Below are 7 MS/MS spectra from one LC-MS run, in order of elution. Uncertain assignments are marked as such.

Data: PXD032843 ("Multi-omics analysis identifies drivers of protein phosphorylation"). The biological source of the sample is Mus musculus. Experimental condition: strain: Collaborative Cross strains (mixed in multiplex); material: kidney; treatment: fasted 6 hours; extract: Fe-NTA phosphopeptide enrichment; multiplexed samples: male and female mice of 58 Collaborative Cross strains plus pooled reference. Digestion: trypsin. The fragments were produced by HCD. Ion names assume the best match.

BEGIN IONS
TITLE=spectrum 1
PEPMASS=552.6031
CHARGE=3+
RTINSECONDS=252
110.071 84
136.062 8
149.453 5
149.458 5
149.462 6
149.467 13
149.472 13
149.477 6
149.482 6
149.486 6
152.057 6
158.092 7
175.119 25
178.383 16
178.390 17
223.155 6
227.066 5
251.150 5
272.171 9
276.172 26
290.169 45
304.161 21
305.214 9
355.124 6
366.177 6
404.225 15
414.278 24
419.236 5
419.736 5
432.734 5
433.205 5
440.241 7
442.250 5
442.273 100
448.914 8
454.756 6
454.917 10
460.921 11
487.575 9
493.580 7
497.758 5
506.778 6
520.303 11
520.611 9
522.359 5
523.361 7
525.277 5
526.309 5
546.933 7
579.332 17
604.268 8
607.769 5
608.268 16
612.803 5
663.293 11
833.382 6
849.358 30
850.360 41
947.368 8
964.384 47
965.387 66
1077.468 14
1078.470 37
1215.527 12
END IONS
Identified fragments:
b1: 442.273
H immonium: 110.071
y8: 964.384
b2++: 290.169
y7: 849.358
y1: 175.119
a1: 414.278
y2: 304.161
b2: 579.332
b4++: 404.225
y9: 1077.468
y5: 663.293
intact tag: 305.214
p-NH3+++: 546.933
y1-NH3: 158.092
internal-HLD: 366.177
internal-HL-CO: 223.155
internal-HL: 251.150
y3: 433.205
y10++: 607.769
b5++: 432.734
Match: [TMTpro]-HHLDGETEEER
Conf.: 98%
Runners-up: -

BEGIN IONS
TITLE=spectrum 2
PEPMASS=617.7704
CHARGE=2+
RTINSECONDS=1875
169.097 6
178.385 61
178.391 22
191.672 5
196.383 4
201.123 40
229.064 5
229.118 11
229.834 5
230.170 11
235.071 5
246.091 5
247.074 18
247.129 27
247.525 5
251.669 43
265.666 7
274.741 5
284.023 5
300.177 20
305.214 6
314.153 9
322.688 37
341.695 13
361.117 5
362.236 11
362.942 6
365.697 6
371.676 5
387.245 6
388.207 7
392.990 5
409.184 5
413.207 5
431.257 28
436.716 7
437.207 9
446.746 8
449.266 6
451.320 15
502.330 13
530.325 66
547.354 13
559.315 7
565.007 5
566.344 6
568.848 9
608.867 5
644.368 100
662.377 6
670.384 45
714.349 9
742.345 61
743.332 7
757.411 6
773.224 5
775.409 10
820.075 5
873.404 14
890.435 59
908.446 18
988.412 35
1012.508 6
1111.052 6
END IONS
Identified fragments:
b4-H3PO4: 644.368
b3-H3PO4: 530.325
b4: 742.345
b6-H3PO4: 890.435
b6: 988.412
b2-H3PO4: 431.257
y2: 247.129
internal-MD: 247.074
b1: 362.236
y2-H2O: 229.118
b5-H3PO4: 775.409
a4: 714.349
intact tag: 305.214
internal-NMD: 361.117
internal-NM: 246.091
Match: [TMTpro]-GS[Phospho]VNMDLD
Conf.: 98%
Runners-up: -

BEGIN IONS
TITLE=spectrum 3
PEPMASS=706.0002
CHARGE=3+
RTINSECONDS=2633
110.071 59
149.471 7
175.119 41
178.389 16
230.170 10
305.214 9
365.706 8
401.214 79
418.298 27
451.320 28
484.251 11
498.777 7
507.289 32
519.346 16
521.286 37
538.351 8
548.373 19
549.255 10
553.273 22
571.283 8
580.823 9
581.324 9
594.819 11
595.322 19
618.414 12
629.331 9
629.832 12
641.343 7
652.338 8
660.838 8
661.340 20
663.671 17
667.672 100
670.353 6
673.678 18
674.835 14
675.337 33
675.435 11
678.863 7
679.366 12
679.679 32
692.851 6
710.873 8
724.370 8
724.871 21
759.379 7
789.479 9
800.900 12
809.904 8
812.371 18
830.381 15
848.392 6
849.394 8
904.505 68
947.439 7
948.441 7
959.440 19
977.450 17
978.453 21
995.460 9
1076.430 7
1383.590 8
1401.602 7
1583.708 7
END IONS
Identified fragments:
y3: 401.214
b6: 904.505
H immonium: 110.071
y1: 175.119
b7++: 521.286
b1: 418.298
y8-H3PO4 13C: 978.453
y8-H3PO4: 977.450
b2: 519.346
y7-H3PO4: 830.381
b9++: 674.835
b3: 618.414
b8++: 594.819
b4: 675.435
y4-H3PO4: 484.251
b5: 789.479
intact tag: 305.214
y5-H3PO4: 571.283
b10++: 724.370
b12-H2O++: 849.394
b11-NH3++: 759.379
y6-H3PO4: 670.353
Match: [TMTpro]-ITVGNDHFC[Carbamidomethyl]VST[Phospho]PER
Conf.: 95%
Runners-up: -

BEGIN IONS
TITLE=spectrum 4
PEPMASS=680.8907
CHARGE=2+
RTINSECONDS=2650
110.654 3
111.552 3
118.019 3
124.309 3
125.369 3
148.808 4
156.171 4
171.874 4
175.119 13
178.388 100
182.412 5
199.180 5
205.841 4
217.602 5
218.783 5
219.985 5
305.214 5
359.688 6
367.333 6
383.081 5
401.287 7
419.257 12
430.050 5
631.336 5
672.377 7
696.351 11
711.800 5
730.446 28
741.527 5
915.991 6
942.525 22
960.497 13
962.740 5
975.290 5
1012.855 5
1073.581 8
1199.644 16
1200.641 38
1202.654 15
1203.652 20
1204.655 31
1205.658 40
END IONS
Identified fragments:
y6: 730.446
y8: 942.525
b6: 960.497
y1: 175.119
b1: 419.257
b7: 1073.581
y3: 401.287
p-NH3++: 672.377
b3: 631.336
intact tag: 305.214
Match: [TMTpro]-NPDSLELIR
Conf.: 85%
Runners-up: -

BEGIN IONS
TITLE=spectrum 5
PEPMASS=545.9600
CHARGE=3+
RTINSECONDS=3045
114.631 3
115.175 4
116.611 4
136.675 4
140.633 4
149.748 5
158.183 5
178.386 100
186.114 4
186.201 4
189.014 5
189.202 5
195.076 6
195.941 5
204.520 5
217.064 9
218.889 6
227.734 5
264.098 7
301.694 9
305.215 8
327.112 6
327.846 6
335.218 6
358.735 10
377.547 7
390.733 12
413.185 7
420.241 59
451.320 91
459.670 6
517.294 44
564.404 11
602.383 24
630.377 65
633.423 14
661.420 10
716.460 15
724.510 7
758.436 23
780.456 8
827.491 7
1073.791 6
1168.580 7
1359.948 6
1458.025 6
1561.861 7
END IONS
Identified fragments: -
Match: none found

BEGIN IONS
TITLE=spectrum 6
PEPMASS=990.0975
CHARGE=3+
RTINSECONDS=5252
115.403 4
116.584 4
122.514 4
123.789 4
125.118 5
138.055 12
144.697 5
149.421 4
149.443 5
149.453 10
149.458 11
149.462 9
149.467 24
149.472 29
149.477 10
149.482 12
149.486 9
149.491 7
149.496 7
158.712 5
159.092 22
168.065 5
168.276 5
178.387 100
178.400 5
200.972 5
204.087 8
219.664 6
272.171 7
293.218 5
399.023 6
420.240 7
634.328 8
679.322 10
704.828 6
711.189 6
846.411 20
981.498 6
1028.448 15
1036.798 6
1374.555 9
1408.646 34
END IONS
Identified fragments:
y13: 1408.646
W immonium: 159.092
y7: 846.411
b7: 1028.448
b4: 679.322
b9: 1374.555
y5: 634.328
b1: 420.240
y2: 272.171
y13++: 704.828
Match: [TMTpro]-DGSDYEGWC[Carbamidomethyl]WPGSASYPDFTNPR
Conf.: 90%
Runners-up: -

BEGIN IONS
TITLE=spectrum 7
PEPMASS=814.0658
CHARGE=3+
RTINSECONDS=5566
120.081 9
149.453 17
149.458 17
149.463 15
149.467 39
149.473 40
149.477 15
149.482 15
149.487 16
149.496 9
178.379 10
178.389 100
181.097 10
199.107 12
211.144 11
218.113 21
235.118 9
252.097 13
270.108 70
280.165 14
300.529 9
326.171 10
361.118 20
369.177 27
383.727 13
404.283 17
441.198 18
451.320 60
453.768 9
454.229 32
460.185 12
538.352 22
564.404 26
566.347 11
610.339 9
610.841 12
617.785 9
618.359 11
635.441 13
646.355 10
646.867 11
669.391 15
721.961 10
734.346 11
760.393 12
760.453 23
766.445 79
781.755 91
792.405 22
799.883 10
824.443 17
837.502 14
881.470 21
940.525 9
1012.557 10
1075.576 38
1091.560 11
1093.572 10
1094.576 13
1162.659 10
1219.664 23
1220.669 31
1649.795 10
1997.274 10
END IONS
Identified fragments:
y4: 766.445
y1: 451.320
internal-PLQD: 454.229
y8 13C: 1220.669
y8: 1219.664
y2: 538.352
y5: 881.470
b3: 361.118
y3: 669.391
y4++: 383.727
y8++ 13C: 610.841
b4: 460.185
y8++: 610.339
Match: [Acetyl]-SAC[Carbamidomethyl]VPTVSS[Phospho]PLPLQDPMSK[TMTpro]
Conf.: 60%
Runners-up: [Acetyl]-SAC[Carbamidomethyl]VPTVS[Phospho]SPLPLQDPMSK[TMTpro] 15%; [Acetyl]-SAC[Carbamidomethyl]VPT[Phospho]VSSPLPLQDPMSK[TMTpro] 10%
Positional isomers that this scan does not fully resolve.